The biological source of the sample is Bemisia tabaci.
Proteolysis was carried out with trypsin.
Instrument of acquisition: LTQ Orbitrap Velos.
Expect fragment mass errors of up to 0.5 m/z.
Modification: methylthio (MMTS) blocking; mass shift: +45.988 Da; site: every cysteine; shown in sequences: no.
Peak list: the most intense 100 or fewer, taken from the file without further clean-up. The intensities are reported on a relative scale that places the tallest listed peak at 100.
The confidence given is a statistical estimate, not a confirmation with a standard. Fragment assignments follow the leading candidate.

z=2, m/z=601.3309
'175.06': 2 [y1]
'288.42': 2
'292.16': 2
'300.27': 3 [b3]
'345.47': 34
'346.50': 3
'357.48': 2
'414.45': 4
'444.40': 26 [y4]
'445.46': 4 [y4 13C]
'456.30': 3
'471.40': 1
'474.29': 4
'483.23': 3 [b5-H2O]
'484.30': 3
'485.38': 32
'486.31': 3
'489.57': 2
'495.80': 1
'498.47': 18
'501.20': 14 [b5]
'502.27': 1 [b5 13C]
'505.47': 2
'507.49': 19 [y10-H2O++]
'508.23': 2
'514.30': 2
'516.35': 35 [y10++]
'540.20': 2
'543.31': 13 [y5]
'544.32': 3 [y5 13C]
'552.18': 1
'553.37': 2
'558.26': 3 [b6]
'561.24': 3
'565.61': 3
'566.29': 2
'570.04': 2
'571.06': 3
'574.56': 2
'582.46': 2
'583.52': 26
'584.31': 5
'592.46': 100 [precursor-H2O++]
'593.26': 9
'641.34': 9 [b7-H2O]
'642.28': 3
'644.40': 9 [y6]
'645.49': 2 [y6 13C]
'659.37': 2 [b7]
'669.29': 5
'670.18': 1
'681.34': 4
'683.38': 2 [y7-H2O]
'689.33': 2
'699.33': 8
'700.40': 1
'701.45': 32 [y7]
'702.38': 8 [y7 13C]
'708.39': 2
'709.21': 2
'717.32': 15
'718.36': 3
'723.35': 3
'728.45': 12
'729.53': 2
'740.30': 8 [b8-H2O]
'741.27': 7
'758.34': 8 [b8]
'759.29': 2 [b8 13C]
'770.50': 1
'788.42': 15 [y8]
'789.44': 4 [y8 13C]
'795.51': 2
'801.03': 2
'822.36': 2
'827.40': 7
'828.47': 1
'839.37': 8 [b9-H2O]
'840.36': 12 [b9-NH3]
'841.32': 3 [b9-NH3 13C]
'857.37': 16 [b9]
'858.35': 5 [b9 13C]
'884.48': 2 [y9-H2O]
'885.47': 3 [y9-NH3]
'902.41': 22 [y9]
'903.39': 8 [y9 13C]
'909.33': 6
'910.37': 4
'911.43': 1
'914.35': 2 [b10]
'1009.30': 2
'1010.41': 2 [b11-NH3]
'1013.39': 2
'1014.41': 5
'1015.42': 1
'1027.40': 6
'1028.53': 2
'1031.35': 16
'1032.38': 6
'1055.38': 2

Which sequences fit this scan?
1. AVENSGTVVGLR - 99%

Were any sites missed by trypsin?
It has none.

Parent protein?
Proteasome subunit alpha type (BEMITA_LOCUS6044, A0A9P0A6Y7), residues 30 to 41.